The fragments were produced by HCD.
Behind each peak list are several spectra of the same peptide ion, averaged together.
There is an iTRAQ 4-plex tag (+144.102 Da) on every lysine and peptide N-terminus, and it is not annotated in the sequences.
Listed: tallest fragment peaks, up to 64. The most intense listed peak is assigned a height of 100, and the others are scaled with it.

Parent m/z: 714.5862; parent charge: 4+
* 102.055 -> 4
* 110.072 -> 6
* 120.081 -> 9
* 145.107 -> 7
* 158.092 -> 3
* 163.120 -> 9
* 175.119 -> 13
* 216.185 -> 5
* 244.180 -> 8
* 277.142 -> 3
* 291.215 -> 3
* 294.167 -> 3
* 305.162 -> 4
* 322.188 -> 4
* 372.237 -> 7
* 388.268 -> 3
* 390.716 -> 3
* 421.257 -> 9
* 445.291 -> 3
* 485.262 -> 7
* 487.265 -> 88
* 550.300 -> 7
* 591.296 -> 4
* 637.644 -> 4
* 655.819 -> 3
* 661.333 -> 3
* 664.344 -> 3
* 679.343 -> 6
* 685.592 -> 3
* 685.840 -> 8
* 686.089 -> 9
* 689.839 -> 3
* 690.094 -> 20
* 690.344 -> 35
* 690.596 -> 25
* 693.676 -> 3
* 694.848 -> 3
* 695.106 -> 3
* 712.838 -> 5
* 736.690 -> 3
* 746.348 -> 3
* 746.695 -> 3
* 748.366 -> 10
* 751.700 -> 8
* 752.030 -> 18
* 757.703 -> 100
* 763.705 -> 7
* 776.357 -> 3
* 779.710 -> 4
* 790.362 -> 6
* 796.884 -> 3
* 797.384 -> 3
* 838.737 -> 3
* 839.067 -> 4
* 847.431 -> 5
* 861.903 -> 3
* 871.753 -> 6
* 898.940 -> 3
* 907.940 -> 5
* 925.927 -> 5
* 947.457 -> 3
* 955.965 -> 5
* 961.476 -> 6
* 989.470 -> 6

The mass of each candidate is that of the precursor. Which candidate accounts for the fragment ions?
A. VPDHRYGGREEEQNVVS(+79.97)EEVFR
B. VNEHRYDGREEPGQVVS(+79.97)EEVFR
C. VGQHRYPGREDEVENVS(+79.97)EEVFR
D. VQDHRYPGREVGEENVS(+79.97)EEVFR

Answer: D

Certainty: 99%
Peak assignments: {"102.055": "E immonium", "110.072": "H immonium", "120.081": "F immonium", "145.107": "tag ion", "158.092": "y1-NH3", "175.119": "y1", "216.185": "a1", "244.180": "b1", "294.167": "internal HR", "305.162": "y2-NH3", "322.188": "y2", "372.237": "b2", "390.716": "b5++", "421.257": "y3", "487.265": "b3", "550.300": "y4", "637.644": "b15+++", "661.333": "y5-H2O", "679.343": "y5", "690.094": "precursor-H3PO4++++", "690.344": "precursor-H3PO4++++ 13C", "690.596": "precursor-H3PO4++++ 13C2", "748.366": "y6-H3PO4", "790.362": "y19+++", "847.431": "y7-H3PO4", "898.940": "b14++", "907.940": "y16-H3PO4++", "947.457": "b15-NH3++", "955.965": "b15++", "961.476": "y8-H3PO4", "989.470": "y17-H3PO4++"}